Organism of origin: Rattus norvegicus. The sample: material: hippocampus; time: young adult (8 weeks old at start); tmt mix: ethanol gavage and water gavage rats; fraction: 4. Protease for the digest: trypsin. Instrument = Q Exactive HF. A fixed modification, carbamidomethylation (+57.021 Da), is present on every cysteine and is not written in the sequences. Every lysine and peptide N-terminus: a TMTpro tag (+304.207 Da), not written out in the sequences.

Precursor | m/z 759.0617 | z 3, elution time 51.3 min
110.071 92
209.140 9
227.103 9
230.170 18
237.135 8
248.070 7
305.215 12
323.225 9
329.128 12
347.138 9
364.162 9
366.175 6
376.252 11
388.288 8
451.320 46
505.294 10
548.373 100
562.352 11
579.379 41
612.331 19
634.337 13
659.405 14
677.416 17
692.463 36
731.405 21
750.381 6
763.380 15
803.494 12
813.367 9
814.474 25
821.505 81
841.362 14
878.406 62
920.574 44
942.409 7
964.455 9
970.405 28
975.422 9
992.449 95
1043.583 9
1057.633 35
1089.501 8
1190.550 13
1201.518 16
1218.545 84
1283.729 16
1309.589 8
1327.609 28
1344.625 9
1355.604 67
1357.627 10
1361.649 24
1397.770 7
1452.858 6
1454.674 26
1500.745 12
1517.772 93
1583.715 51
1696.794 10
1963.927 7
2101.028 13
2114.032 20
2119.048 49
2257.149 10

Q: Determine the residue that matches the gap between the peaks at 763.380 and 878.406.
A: The residue matching the gap of 115.026 is aspartate (D), residue mass 115.027.

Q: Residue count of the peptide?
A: 14 residues.

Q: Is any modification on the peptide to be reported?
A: No modifications to list.

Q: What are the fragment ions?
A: y1 +K = 451.320, y2 +Q = 579.379, y3 +I = 692.463, y4 +E = 821.505, y5 +V = 920.574, y6 +H = 1057.633, y8 +PE = 1283.729, y9 +N = 1397.770, b1 +A = 376.252, b2 +E = 505.294, b3 +E = 634.337, b4 +E = 763.380, b5 +D = 878.406, b6 +N = 992.449, b7 +P = 1089.501, b8 +E = 1218.545, b9 +H = 1355.604, b10 +V = 1454.674, b11 +E = 1583.715, b12 +I = 1696.794, y2-NH3 = 562.352, y4-H2O = 803.494, b6-NH3 = 975.422, b8-NH3 = 1201.518, a6 = 964.455, a8 = 1190.550, a9 = 1327.609, int. HV-CO = 209.140, int. PE = 227.103, int. HV = 237.135, int. PEH = 364.162, int. EHV = 366.175, imm. H = 110.071, intact tag = 305.215

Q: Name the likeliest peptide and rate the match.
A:
1. AEEEDNPEHVEIQK: very strong, 99%

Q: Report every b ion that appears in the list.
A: b1, b2, b3, b4, b5, b6, b7, b8, b9, b10, b11 and b12.

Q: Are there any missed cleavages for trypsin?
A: No site was missed.

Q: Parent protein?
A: U3 small nucleolar ribonucleoprotein protein MPP10 (Mphosph10, A6JBL1), residues 481 to 494.